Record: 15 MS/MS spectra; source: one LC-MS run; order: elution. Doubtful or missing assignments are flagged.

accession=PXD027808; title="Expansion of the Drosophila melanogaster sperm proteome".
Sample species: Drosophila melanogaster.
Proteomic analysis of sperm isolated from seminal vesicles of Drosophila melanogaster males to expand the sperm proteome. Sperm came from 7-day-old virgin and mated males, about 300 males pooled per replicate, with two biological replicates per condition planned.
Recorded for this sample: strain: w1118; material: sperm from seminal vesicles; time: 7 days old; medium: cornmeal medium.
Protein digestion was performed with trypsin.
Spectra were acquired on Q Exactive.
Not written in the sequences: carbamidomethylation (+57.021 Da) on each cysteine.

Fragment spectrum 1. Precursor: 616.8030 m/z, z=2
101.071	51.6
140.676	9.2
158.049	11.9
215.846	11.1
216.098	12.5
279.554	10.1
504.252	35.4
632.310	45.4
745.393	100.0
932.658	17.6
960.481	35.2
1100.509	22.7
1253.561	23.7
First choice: GSQSQLQSQNR, probability 90%
Modified residues: none
Precursor error: +0.7 ppm
Intensity explained: 72%
Residues the ladder does not order: G1-Q3, S4-Q5, S8-R11
Labelled peaks:
745.393: y6+
101.071: immonium Q
632.310: y5+
504.252: y4+
960.481: y8+
216.098: int. SQ

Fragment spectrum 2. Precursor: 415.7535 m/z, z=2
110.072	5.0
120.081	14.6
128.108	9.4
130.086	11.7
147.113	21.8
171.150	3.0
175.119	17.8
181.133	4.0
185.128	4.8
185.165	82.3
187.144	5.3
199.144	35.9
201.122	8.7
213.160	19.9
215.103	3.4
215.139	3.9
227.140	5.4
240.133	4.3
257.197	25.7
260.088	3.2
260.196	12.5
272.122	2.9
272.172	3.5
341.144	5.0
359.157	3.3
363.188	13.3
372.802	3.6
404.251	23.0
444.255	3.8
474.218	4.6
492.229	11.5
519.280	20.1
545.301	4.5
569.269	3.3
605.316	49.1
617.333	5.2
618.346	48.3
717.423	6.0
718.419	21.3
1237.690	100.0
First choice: LVVDGSIK, probability 99%
Modified residues: none
Precursor error: +1.8 ppm
Intensity explained: 40%
Residues the ladder does not order: G5-S6
Labelled peaks:
185.165: a2+
618.346: y6+
404.251: y4+
147.113: y1+
519.280: y5+
213.160: b2+
260.196: y2+
130.086: y1-NH3+
717.423: y7+
359.157: int. VDGS
260.088: int. DGS
272.122: int. VDG

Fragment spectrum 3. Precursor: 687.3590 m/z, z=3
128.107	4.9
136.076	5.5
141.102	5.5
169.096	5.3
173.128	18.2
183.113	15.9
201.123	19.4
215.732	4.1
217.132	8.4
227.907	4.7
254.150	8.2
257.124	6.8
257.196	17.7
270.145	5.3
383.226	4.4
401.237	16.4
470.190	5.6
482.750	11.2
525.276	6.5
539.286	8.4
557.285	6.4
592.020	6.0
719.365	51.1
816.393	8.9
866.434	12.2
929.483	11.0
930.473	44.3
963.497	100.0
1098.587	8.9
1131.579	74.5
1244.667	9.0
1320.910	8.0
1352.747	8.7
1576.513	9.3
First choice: VTATGEEKIPAPFSGQNVSK, probability 90%
Modified residues: none
Precursor error: -1.7 ppm
Intensity explained: 70%
Residues the ladder does not order: V1-T2, A3-K8, P10-A11, S14-K20
Labelled peaks:
963.497: y9+
1131.579: y11+
719.365: y7+
930.473: y18++
201.123: b2+
173.128: a2+
183.113: b2-H2O+
866.434: y8+
929.483: b9+
1244.667: y12+
254.150: b3-H2O+
557.285: y11-H2O++
141.102: int. PA-CO
169.096: int. PA

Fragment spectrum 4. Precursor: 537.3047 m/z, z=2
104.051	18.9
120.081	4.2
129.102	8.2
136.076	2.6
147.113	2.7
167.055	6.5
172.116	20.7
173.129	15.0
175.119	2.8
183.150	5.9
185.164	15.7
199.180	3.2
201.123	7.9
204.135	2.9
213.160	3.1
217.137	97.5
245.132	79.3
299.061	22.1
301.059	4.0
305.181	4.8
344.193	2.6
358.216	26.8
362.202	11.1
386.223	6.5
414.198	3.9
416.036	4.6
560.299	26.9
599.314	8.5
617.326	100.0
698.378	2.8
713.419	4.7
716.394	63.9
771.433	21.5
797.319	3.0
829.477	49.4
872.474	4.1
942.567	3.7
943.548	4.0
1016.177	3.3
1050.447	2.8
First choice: MLLVGPTGTGK, probability 99%
Modified residues: none
Precursor error: -0.2 ppm
Intensity explained: 78%
Residues the ladder does not order: P6-T7
Labelled peaks:
617.326: y7+
217.137: a2+
245.132: b2+
716.394: y8+
829.477: y9+
560.299: y6+
358.216: b3+
104.051: immonium M
185.164: int. LV-CO
362.202: y4+
599.314: y7-H2O+
129.102: y1-H2O+
305.181: y3+
414.198: int. PTGTG
942.567: y10+
213.160: int. LV
204.135: y2+
698.378: y8-H2O+
147.113: y1+
344.193: y4-H2O+

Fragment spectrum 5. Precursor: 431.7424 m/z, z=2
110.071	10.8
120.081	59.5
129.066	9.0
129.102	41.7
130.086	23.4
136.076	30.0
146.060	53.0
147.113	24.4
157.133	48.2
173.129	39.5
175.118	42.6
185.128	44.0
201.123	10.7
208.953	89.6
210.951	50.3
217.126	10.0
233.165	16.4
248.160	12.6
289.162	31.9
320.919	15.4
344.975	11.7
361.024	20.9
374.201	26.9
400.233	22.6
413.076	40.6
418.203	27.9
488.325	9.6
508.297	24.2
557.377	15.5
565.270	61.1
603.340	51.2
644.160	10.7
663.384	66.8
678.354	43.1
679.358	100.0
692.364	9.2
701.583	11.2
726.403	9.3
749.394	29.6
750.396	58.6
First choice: LALFENR, probability 99%
Modified residues: none
Precursor error: -0.7 ppm
Intensity explained: 30%
Residues the ladder does not order: none
Labelled peaks:
565.270: y4+
120.081: immonium F
157.133: a2+
185.128: b2+
678.354: y5+
175.118: y1+
289.162: y2+
749.394: y6+
418.203: y3+

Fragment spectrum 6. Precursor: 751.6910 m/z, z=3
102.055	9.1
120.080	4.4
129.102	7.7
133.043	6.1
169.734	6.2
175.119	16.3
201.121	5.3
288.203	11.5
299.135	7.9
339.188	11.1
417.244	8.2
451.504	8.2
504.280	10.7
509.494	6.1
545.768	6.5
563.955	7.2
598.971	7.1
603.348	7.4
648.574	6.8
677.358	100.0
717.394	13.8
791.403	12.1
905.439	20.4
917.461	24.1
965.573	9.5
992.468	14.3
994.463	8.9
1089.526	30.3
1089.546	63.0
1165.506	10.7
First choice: KFVEVNAECSPSNNPYEIR, probability 99%
Modified residues: only the fixed ones
Precursor error: -0.9 ppm
Intensity explained: 67%
Residues the ladder does not order: K1-E4, A7-E8, C9-S10, P15-Y16
Labelled peaks:
677.358: y5+
1089.526: y9+
917.461: b8+
905.439: y7+
175.119: y1+
992.468: y8+
717.394: b6+
791.403: y6+
288.203: y2+
339.188: y5++
504.280: b4+
102.055: immonium E
417.244: y3+
299.135: int. PSN
603.348: b5+
133.043: immonium C(cam)
120.080: immonium F

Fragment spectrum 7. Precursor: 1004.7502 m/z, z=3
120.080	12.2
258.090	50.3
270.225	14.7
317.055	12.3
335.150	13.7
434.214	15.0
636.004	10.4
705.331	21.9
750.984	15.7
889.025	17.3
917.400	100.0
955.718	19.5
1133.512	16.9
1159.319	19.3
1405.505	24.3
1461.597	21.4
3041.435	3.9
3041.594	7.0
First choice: ECPCPLTGSNNFASGCQQSPDGDVVCR, probability 60%
Labelled peaks:
917.400: y8+
258.090: int. CP
705.331: y6+
434.214: y3+
335.150: y2+
120.080: immonium F

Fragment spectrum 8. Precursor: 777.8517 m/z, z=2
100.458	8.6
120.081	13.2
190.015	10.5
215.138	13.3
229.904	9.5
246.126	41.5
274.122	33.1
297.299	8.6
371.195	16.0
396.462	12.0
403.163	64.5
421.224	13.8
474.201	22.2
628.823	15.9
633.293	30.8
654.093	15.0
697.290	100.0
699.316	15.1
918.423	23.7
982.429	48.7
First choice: CLEAVGLDPDM(ox)YR, probability 90%
Modified residues: oxidation on M11
Precursor error: +2.2 ppm
Intensity explained: 60%
Residues the ladder does not order: C1-L2, G6-D8, P9-R13
Labelled peaks:
697.290: y5+
403.163: b3+
982.429: y8+
246.126: a2+
274.122: b2+
474.201: b4+

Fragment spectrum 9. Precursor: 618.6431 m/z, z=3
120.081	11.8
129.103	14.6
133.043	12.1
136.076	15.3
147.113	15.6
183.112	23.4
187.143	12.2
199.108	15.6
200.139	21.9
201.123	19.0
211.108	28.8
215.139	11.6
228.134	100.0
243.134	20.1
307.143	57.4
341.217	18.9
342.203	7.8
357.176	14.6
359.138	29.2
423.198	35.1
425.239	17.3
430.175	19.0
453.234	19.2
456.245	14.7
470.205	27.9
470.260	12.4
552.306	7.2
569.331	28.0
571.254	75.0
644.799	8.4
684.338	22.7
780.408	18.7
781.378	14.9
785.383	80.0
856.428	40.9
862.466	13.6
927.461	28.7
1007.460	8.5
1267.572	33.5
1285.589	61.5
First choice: LNLEVPNM(ox)AATITYCK, probability 99%
Modified residues: oxidation on M8
Precursor error: +0.6 ppm
Intensity explained: 82%
Residues the ladder does not order: L1-N2, P6-M8
Labelled peaks:
228.134: b2+
785.383: y6+
571.254: y4+
1285.589: y11+
307.143: y2+
856.428: y7+
1267.572: y11-H2O+
359.138: int. PNM(ox)
211.108: b2-NH3+
927.461: b8+
569.331: b5+
470.205: y3+
684.338: y5+
200.139: a2+
243.134: int. LE
453.234: b4-NH3+
430.175: int. PNM(ox)A
341.217: b3+
147.113: y1+
136.076: immonium Y
456.245: int. NLEV
129.103: y1-H2O+
357.176: int. NLE
470.260: b4+
187.143: int. TI-CO
133.043: immonium C(cam)
215.139: int. TI
342.203: int. LEV
552.306: b5-NH3+

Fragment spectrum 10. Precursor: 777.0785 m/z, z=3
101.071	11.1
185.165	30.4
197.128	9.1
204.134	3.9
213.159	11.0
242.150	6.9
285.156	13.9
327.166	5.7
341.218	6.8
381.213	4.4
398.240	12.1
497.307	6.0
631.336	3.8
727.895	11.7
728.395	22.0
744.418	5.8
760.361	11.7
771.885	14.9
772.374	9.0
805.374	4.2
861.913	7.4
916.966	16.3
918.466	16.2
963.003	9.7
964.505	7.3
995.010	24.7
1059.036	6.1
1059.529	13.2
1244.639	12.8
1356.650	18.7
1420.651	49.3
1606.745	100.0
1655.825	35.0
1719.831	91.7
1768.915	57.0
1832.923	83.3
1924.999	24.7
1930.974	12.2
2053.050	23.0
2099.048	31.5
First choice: VIQGVLLSVPEATEDVNSM(ox)RR, probability 90%
Modified residues: oxidation on M19
Precursor error: +1.3 ppm
Intensity explained: 79%
Residues the ladder does not order: V1-I2, P10-R21
Labelled peaks:
1606.745: y14+
1719.831: y15+
1832.923: y16+
1768.915: y16-CH4SO+
1420.651: y12+
1655.825: y15-CH4SO+
2099.048: y19-H2O+
185.165: a2+
1924.999: y18-CH4SO+
995.010: y18++
1356.650: y12-CH4SO+
916.966: y16++
285.156: int. QGV
398.240: b4+
760.361: y13++
101.071: immonium Q
213.159: b2+
963.003: y18-CH4SO++
197.128: int. VP
242.150: int. IQ
341.218: b3+
1059.036: y19++
497.307: b5+
381.213: b4-NH3+

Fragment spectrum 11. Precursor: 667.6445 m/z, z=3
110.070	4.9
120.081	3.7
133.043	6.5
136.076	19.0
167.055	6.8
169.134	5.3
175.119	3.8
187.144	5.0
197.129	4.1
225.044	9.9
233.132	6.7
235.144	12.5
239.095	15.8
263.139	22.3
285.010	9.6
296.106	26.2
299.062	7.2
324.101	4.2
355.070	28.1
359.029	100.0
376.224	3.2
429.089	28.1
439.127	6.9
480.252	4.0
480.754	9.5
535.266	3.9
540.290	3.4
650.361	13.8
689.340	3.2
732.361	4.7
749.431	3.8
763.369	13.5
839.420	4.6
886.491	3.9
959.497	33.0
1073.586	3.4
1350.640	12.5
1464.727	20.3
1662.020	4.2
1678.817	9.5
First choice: CYDVLYDDAHVFLQSR, probability 99%
Modified residues: only the fixed ones
Precursor error: +0.9 ppm
Intensity explained: 25%
Residues the ladder does not order: C1-Y2, Y6-A9, F12-S15
Labelled peaks:
296.106: a2+
136.076: immonium Y
650.361: y5+
1350.640: y11+
439.127: b3+
133.043: a1+
110.070: immonium H
732.361: y12++
839.420: y14++
324.101: b2+
886.491: y7+
175.119: y1+
749.431: y6+
120.081: immonium F
376.224: int. VLY

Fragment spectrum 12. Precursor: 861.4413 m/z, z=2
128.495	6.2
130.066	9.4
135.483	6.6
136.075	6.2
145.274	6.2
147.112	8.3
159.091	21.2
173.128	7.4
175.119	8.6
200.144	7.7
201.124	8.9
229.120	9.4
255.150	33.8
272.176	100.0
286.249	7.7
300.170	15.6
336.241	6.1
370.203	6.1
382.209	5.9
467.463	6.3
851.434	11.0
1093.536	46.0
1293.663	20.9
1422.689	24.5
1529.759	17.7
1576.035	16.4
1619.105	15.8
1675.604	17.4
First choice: WIETVNQLDLSFEK, probability 90%
Modified residues: none
Precursor error: +0.5 ppm
Intensity explained: 57%
Residues the ladder does not order: W1-I2, T4-V5, N6-E13
Labelled peaks:
272.176: a2+
1093.536: y9+
1422.689: y12+
159.091: immonium W
1293.663: y11+
300.170: b2+
229.120: int. LD
201.124: int. TV
147.112: y1+
173.128: int. TV-CO

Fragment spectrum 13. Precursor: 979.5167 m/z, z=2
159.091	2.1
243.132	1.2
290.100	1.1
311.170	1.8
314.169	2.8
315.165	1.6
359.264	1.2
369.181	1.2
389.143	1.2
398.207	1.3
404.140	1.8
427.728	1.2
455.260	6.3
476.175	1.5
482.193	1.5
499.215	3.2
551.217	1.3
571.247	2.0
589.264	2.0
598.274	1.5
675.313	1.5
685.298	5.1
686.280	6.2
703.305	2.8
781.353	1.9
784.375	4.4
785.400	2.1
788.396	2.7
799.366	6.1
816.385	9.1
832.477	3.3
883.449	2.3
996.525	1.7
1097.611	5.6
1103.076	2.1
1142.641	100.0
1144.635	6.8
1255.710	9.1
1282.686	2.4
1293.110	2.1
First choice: LNSSDWLPNVSEASVVLK, probability 90%
Modified residues: none
Precursor error: +1.6 ppm
Intensity explained: 74%
Residues the ladder does not order: L1-S3, S4-W6, P8-V10, S11-V15, V16-K18
Labelled peaks:
1142.641: y11+
1255.710: y12+
816.385: b7+
686.280: b6-NH3+
799.366: b7-NH3+
685.298: b6-H2O+
832.477: y8+
499.215: b5-H2O+
703.305: b6+
788.396: a7+
159.091: immonium W
404.140: int. NSSD
311.170: int. PNV
315.165: b3+
476.175: int. SSDW
359.264: y3+
389.143: int. SDW

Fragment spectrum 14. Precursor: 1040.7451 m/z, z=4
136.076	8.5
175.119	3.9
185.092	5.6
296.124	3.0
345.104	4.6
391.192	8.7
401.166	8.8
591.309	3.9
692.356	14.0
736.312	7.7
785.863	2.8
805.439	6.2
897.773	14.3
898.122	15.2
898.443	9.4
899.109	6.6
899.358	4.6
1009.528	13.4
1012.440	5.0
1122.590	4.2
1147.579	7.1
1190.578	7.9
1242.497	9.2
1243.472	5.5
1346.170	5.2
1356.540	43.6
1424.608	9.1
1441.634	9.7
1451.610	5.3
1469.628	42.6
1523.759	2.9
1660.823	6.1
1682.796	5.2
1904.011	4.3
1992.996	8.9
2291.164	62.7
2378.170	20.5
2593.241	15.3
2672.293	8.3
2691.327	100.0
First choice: YTGYHNYIDDNLPSESPSLYGLHSNAEIGFLTTVSER, probability 90%
Modified residues: none
Precursor error: +1.6 ppm
Intensity explained: 79%
Residues the ladder does not order: Y1-N6, P13-E15, P17-L22, S24-I28, G29-F30, T33-V34, S35-E36
Labelled peaks:
2691.327: y25+
2291.164: y21+
1356.540: b11+
1469.628: b12+
2378.170: y22+
897.773: y25+++
692.356: y6+
1009.528: y9+
1441.634: a12+
1242.497: b10+
401.166: int. PSES
391.192: y3+
136.076: immonium Y
736.312: b6+
805.439: y7+
1660.823: y15+
185.092: int. PS
1451.610: b12-H2O+
1346.170: y25++
1012.440: b8+
345.104: int. DDN
899.358: b7+
175.119: y1+
591.309: y5+
1523.759: y14+

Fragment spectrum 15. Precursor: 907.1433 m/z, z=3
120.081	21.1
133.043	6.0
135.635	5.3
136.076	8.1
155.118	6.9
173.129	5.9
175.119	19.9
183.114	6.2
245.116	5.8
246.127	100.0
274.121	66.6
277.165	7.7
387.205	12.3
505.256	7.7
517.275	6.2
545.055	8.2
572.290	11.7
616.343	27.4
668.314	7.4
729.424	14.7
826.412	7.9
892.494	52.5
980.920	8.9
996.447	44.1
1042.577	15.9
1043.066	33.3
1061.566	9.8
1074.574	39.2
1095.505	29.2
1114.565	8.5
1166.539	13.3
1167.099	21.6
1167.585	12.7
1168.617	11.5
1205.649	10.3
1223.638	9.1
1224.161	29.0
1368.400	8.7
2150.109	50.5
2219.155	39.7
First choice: CLLNAPIM(ox)TINKEEAIYIVNIDR, probability 90%
Modified residues: oxidation on M8
Precursor error: -0.1 ppm
Intensity explained: 57%
Residues the ladder does not order: C1-L2, P6-E13, E14-I16, N20-D22
Labelled peaks:
246.127: a2+
274.121: b2+
892.494: y7+
2219.155: y19+
1074.574: y18++
616.343: y5+
1167.099: y20++
175.119: y1+
1042.577: y18-CH4SO++
729.424: y6+
387.205: b3+
572.290: b5+
1205.649: y10+
1223.638: y21++
136.076: immonium Y
517.275: y4+
133.043: a1+